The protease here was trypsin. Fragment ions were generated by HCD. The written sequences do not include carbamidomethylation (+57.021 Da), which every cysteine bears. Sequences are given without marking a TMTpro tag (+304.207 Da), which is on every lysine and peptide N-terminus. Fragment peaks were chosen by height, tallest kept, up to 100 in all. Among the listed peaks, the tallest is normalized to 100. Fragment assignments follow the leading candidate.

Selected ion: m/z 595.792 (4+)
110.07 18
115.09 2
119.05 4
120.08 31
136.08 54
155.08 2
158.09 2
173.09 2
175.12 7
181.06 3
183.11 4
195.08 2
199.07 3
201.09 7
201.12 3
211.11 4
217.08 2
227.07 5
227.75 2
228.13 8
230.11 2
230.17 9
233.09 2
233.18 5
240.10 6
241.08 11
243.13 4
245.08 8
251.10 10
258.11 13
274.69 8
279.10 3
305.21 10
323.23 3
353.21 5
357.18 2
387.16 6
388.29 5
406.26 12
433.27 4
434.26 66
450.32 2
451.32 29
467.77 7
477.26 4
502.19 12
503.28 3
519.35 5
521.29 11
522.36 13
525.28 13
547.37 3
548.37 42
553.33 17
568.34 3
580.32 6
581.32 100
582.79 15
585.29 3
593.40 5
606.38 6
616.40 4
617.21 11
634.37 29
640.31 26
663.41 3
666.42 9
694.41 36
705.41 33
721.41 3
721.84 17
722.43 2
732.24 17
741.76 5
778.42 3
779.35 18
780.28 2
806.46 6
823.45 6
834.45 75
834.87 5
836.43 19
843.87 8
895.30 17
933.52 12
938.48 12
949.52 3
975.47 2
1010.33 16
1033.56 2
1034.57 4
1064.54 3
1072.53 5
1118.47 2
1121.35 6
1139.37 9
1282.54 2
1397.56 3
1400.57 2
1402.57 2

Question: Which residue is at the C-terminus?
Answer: K = lysine.

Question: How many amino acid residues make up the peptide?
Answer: Peptide length = 14 residues.

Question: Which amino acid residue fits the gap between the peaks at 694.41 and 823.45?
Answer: The observed gap, 129.04, agrees with the residue mass of glutamate (E), 129.04.

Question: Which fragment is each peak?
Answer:
- y1 +K, 451.32
- y2 +P, 548.37
- y2 2+, 274.69
- y3 +D, 663.41
- y4 +D, 778.42
- y5 2+ +R, 467.77
- y6 2+ +D, 525.28
- y7 2+ +D, 582.79
- y8 2+ +D, 640.31
- y9 2+ +Y, 721.84
- y10 2+ +D, 779.35
- y11 2+ +E, 843.87
- b1 +E, 434.26
- b2 +F, 581.32
- b3 +L, 694.41
- b4 +E, 823.45
- b5 +D, 938.48
- y11-H2O 2+, 834.87
- a1, 406.26
- a2, 553.33
- a3, 666.42
- internal-ED-CO, 217.08
- internal-ED-H2O, 227.07
- internal-LE, 243.13
- internal-ED, 245.08
- internal-DY-CO, 251.10
- internal-DY, 279.10
- internal-DDR, 387.16
- internal-DDDR, 502.19
- immonium F, 120.08
- immonium Y, 136.08
- intact tag, 305.21

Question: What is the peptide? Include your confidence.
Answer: EFLEDYDDDRDDPK 99%

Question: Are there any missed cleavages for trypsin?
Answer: The enzyme failed to cut after R10, giving a count of 1.